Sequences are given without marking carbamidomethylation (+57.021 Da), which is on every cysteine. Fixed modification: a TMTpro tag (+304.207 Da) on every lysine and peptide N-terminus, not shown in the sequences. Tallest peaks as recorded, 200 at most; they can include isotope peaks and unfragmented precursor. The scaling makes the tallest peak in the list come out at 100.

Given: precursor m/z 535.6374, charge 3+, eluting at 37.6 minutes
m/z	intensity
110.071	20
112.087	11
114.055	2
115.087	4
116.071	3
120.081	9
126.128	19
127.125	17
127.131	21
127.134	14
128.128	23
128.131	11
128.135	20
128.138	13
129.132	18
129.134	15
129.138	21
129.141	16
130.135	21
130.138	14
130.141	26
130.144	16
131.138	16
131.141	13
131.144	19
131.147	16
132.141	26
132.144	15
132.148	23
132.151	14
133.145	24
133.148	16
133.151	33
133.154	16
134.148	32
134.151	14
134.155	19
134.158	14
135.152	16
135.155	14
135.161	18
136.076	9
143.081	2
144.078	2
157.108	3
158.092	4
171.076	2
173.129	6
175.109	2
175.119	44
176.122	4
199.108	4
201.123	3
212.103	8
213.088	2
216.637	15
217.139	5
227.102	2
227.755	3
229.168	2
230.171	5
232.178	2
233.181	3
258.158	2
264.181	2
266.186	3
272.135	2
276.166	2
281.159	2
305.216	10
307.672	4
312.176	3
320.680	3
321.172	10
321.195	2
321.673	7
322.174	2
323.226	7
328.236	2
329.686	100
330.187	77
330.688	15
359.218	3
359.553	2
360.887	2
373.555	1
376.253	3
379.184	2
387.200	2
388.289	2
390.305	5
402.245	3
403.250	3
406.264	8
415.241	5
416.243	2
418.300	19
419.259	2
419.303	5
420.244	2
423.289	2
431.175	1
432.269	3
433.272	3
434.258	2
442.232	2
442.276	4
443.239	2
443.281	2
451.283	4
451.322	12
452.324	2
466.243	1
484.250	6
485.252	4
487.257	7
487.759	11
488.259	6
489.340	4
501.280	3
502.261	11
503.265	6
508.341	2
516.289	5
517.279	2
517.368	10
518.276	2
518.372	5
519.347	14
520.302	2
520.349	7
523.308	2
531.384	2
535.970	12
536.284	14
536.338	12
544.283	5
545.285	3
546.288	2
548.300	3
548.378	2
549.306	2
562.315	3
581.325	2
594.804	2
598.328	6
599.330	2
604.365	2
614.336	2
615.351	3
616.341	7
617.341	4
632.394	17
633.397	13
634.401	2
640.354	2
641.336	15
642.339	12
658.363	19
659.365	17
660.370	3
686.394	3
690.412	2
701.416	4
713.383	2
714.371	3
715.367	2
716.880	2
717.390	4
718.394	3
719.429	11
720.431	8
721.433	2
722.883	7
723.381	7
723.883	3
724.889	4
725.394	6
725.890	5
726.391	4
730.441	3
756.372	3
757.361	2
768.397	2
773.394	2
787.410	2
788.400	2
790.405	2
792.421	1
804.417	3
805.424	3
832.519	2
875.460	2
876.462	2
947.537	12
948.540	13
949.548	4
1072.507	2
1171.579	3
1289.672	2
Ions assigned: 112.087 -> Imm-R-17, 126.128 -> tag reporter, 127.125 -> tag reporter, 127.131 -> tag reporter, 127.134 -> tag reporter, 128.128 -> tag reporter, 128.131 -> tag reporter, 128.135 -> tag reporter, 128.138 -> tag reporter, 129.132 -> tag reporter, 129.134 -> tag reporter, 129.138 -> tag reporter, 129.141 -> tag reporter, 130.135 -> tag reporter, 130.138 -> tag reporter, 130.141 -> tag reporter, 130.144 -> tag reporter, 131.138 -> tag reporter, 131.141 -> tag reporter, 131.144 -> tag reporter, 131.147 -> tag reporter, 132.141 -> tag reporter, 132.144 -> tag reporter, 132.148 -> tag reporter, 132.151 -> tag reporter, 133.145 -> tag reporter, 133.148 -> tag reporter, 133.151 -> tag reporter, 133.154 -> tag reporter, 134.148 -> tag reporter, 134.151 -> tag reporter, 134.155 -> tag reporter, 134.158 -> tag reporter, 135.152 -> tag reporter, 135.155 -> tag reporter, 135.161 -> tag reporter, 157.108 -> y1-18, 158.092 -> y1-17, 173.129 -> SL-28 internal, 175.119 -> y1, 176.122 -> y1 M+1, 199.108 -> PE-28 internal, 201.123 -> SL internal, 213.088 -> DP internal, 216.637 -> y3^2, 217.139 -> y3^2 M+1, 227.102 -> PE internal, 258.158 -> TR internal, 281.159 -> y4^2, 305.216 -> intact tag, 320.680 -> y5-18^2, 321.172 -> y5-17^2, 321.673 -> y5-17^2 M+1, 322.174 -> y5-17^2 M+2, 329.686 -> y5^2, 330.187 -> y5^2 M+1, 330.688 -> y5^2 M+2, 387.200 -> y6^2, 390.305 -> a1, 415.241 -> y3-17, 416.243 -> y3-17 M+1, 418.300 -> b1, 419.303 -> b1 M+1, 431.175 -> DSLD internal, 432.269 -> y3, 484.250 -> PETR internal, 485.252 -> PETR internal M+1, 487.257 -> y8^2, 517.368 -> b2, 518.372 -> b2 M+1, 544.283 -> y4-17, 545.285 -> y4-17 M+1, 546.288 -> y4-17 M+2, 632.394 -> b3, 633.397 -> b3 M+1, 634.401 -> b3 M+2, 640.354 -> y5-18, 641.336 -> y5-17, 642.339 -> y5-17 M+1, 658.363 -> y5, 659.365 -> y5 M+1, 660.370 -> y5 M+2, 701.416 -> b4-18, 719.429 -> b4, 720.431 -> b4 M+1, 721.433 -> b4 M+2, 756.372 -> y6-17, 773.394 -> y6, 832.519 -> b5, 947.537 -> b6, 948.540 -> b6 M+1, 949.548 -> b6 M+2
Top candidate: LVDSLDPETRR
Probability: 99%
Modified residues: only the fixed ones; Monoisotopic mass: 1603.8854 Da; Share of listed intensity explained: 75%; Bonds covered: 9 of 10; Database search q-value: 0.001; Species: Homo sapiens; Order not shown by the fragments: T9-R10

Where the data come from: Organism of origin: Homo sapiens. Sample conditions: material: cells. The peptides come from proteins digested with trypsin. For these spectra the fragmentation method was HCD.